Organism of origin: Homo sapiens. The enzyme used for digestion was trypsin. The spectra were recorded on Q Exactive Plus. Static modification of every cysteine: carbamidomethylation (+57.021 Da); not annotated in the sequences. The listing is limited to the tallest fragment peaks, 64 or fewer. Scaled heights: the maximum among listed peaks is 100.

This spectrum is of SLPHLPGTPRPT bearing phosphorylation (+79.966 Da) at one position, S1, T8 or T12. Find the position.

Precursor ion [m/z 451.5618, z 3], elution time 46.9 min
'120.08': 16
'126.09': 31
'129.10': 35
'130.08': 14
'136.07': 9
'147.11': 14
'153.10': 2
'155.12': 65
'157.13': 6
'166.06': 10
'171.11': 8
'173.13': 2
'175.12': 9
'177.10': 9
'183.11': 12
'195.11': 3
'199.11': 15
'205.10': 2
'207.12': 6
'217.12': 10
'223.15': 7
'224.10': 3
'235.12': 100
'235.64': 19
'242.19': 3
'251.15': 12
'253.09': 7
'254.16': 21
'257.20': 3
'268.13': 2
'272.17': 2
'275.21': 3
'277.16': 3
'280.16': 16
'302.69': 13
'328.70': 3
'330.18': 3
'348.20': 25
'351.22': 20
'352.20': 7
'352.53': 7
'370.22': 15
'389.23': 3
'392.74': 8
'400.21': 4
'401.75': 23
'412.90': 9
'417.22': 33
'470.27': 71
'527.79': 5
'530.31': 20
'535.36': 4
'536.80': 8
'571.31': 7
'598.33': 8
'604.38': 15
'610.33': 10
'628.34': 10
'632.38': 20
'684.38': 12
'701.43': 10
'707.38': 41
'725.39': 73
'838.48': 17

S1 fits y(6) at 628.34, y(7) at 725.39 and y(8) at 838.48; the alternative, T8, fails to. Judged by y(4)++ at 235.64, y(4) at 470.27 and y(7) at 725.39, the fit is to S1 and not to T12. Assigned site S1: S(+79.97)LPHLPGTPRPT.

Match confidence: very strong, 99%
Fragment ions: b(2)-H3PO4 183.11; y(2)-H2O 199.11; y(2) 217.12; y(4)++ 235.64; a(2) 253.09; y(5)-H2O++ 277.16; b(3)-H3PO4 280.16; internal-LPH 348.20; b(4)-H3PO4 417.22; y(4) 470.27; y(10)-H2O++ 527.79; b(5)-H3PO4 530.31; y(10)++ 536.80; y(5) 571.31; y(6)-H2O 610.33; y(6) 628.34; b(7)-H3PO4 684.38; y(7)-H2O 707.38; y(7) 725.39; y(8) 838.48